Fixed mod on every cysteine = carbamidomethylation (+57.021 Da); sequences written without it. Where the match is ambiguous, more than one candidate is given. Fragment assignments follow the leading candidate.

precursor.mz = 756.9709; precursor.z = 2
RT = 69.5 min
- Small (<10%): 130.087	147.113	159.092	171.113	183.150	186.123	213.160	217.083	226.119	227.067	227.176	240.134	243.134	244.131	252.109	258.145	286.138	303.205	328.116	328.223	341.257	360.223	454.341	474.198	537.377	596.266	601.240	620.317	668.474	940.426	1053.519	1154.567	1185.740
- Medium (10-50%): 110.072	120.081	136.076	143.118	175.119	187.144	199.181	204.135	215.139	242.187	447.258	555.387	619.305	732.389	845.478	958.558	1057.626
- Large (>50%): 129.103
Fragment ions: y1-H2O = 129.103, y1-NH3 = 130.087, int. LG-CO = 143.118, y1 = 147.113, int. LG = 171.113, y2-H2O = 186.123, a2 = 187.144, int. LL-CO = 199.181, y2 = 204.135, int. VI = 213.160, b2 = 215.139, int. SGV-H2O = 226.119, int. LL = 227.176, int. LK = 242.187, int. SGV = 244.131, int. LGD = 286.138, y3 = 303.205, b3 = 328.223, int. LKV = 341.257, y4 = 360.223, y5 = 447.258, int. LLKV = 454.341, b5-H2O = 537.377, b5 = 555.387, y7 = 619.305, b6 = 668.474, y8 = 732.389, y9 = 845.478, y10 = 958.558, y11 = 1057.626
Likeliest peptide: TLLKVIILGDSGVGK (firm, 99%)
Elemental formula: C69H125N17O20; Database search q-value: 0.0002

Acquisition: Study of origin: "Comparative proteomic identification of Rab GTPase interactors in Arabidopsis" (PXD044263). The sample derives from Arabidopsis thaliana. Sample conditions: strain: Col-0; material: roots; treatment: naphthyl acetic acid; dose: 5 µM; time: 3 days after treatment (17 days growth); medium: 0.3x Murashige and Skoog, 1% sucrose, liquid; extract: anti-GFP co-immunoprecipitation of crosslinked microsomes. Protease for the digest: trypsin. Instrument of acquisition: Q Exactive.